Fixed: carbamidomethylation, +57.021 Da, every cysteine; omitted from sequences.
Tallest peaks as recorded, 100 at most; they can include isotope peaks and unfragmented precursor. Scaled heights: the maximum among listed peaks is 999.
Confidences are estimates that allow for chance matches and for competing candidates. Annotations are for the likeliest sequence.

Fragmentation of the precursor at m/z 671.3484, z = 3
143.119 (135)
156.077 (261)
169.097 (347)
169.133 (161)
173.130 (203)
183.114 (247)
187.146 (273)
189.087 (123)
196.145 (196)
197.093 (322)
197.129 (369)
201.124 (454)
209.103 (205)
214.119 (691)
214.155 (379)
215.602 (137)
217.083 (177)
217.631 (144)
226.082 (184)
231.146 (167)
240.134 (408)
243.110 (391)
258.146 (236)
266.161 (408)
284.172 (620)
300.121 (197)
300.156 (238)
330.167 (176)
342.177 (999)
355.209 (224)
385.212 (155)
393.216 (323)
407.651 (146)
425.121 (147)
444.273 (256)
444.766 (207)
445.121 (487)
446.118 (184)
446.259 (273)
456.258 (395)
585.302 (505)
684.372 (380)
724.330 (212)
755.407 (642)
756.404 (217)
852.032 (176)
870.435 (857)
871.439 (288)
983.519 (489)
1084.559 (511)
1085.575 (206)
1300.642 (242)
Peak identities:
284.172	y2 +HK
355.209	y3 +A
456.258	y4 +T
585.302	y5 +E
684.372	y6 +V
755.407	y7 +A
870.435	y8 +D
983.519	y9 +L
1084.559	y10 +T
1300.642	y12 +SE
214.119	b2 +VN
342.177	b3 +Q
266.161	y2-H2O
197.093	b2-NH3
173.130	internal-SL-CO
183.114	internal-SL-H2O
189.087	internal-SE-CO
201.124	internal-SL
209.103	internal-AH
217.083	internal-SE
240.134	internal-IGS-H2O
243.110	internal-NQ
258.146	internal-IGS
300.156	internal-LDA
330.167	internal-LSE
756.404	y7 13C
871.439	y8 13C
Possible sequences: {"VNQIGSLSETLDAVETAHK": 0.99}
Mods: none | Molecular formula: C85H142N24O32 | Theoretical neutral mass: 2011.0222 Da | Backbone bonds with an ion: 12 of 18 | Observed mass: 2011.023 Da | Order not fixed by the main ion series: V1-N2, I4-L7, S8-E9, H18-K19

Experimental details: Proteins were proteolysed with trypsin. For these measurements the instrument was Q Exactive and fragmentation was done by HCD.